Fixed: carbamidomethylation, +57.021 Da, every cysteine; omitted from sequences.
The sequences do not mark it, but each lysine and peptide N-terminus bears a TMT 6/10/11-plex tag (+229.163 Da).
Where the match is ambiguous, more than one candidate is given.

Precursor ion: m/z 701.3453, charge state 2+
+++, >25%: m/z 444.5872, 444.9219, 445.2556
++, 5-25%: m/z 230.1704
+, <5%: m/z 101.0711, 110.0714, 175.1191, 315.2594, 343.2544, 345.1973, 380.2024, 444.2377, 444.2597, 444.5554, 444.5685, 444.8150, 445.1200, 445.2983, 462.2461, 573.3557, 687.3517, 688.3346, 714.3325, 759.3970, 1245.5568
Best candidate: LVCTCYGGSR
Reliability: low
Also possible: none in contention
Precursor neutral mass: 1400.676 Da
Assigned peaks:
y1	175.1191
tag ion	230.1704
a1	315.2594
b1	343.2544

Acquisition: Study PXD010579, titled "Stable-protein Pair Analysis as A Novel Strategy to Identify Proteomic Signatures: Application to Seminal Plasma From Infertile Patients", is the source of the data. The sample was obtained from Homo sapiens. Proteins were subjected to digestion with trypsin. The spectra come from LTQ Orbitrap Velos, and fragmentation was by HCD.